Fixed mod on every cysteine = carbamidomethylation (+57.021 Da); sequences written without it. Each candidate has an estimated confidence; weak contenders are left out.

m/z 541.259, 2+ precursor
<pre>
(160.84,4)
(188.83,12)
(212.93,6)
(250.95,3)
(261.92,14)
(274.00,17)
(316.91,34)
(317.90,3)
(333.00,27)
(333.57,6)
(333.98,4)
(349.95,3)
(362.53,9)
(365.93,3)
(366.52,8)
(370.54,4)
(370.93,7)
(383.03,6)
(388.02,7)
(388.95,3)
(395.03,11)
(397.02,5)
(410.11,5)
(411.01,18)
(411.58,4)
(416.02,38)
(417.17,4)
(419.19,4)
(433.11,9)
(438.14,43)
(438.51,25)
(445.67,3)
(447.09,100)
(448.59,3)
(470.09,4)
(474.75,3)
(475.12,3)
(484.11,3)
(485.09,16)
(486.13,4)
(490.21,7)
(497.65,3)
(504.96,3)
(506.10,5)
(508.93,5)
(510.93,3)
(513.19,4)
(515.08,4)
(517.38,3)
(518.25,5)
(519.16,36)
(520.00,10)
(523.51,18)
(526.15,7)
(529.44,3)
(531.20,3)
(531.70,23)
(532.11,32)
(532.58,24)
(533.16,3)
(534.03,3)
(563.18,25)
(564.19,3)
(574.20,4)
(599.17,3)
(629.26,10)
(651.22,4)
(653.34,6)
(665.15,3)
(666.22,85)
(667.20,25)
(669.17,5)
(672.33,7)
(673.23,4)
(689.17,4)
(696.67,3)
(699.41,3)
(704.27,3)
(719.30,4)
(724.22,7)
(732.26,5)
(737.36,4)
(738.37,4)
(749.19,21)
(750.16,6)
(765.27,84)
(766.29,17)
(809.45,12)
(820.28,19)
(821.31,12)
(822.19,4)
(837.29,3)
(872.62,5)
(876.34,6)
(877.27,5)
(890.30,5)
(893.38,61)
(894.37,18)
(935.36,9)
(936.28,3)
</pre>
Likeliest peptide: GMQVFWADK (confidence 99%)
Mods: none
Calculated monoisotopic mass: 1080.5063 Da
Bond coverage: 7 of 8
Neutral mass: 1080.503 Da
Residues whose order the peaks leave open: G1-M2
Fragment annotation: 188.83 = b2, 261.92 = y2, 316.91 = b3, 333.00 = y3, 416.02 = b4, 417.17 = b4 M+1, 438.14 = y7-H2O++, 447.09 = y7++, 519.16 = y4, 520.00 = y4 M+1, 532.11 = precursor-H2O++, 563.18 = b5, 564.19 = b5 M+1, 666.22 = y5, 667.20 = y5 M+1, 732.26 = b6-NH3, 749.19 = b6, 750.16 = b6 M+1, 765.27 = y6, 766.29 = y6 M+1, 820.28 = b7, 821.31 = b7 M+1, 876.34 = y7-NH3, 893.38 = y7, 894.37 = y7 M+1, 935.36 = b8, 936.28 = b8 M+1

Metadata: Taxon: Rhizobium cf. leguminosarum. Conditions of this sample: material: whole cell lysate; treatment: sulfoquinovose. The digesting enzyme was trypsin. MS instrument: LTQ Orbitrap Elite | fragmentation: CID. The fragment scans are low resolution (about ±0.5 m/z).